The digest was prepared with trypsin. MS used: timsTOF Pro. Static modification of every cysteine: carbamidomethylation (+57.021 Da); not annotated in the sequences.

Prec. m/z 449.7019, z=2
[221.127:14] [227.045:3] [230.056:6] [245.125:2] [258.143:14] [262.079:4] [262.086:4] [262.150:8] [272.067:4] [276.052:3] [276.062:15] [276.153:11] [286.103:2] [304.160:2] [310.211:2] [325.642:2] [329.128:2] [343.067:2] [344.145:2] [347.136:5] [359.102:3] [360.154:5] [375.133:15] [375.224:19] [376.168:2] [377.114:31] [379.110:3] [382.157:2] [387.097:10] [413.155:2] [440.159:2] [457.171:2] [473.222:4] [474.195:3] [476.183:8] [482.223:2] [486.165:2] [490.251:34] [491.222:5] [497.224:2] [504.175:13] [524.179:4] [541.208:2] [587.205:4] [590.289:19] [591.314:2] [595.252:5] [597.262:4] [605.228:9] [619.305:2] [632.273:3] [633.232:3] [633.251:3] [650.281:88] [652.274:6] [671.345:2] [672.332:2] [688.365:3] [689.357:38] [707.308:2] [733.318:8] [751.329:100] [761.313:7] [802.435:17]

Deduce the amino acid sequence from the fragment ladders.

The precursor at m/z 449.7019 with charge 2+ has a neutral mass of 897.389 Da.

y ions in order from the C-terminus, measured from water plus a proton (19.018):
y2 276.153: +257.135 = a gap consistent with A + W, or E + K, or R + T
y3 375.224: +99.071 = V
y4 490.251: +115.027 = D
y5 650.281: +160.030 = C(+57.02)
y6 751.329: +101.048 = T
Last y ion to whole peptide (MH+): 147.07 = F

These steps get as far as FTCDV[257.135 Da], leaving the gaps open.

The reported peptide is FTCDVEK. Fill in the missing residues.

257.135 Da is EK, whose residues add up to 257.138.
Total: 897.390 Da calculated, 897.389 Da from the precursor.

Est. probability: 99%
Peak identities:
- 221.127: a2
- 258.143: y2-H2O
- 262.086: TC internal
- 276.062: CD internal
- 276.153: y2
- 325.642: y5++
- 344.145: DVE internal
- 359.102: TCD-H2O internal
- 375.133: CDV internal
- 375.224: y3
- 376.168: y6++
- 377.114: TCD internal
- 473.222: y4-NH3
- 476.183: TCDV internal
- 490.251: y4
- 504.175: CDVE internal
- 524.179: b4
- 632.273: y5-H2O
- 633.251: y5-NH3
- 650.281: y5
- 733.318: y6-H2O
- 751.329: y6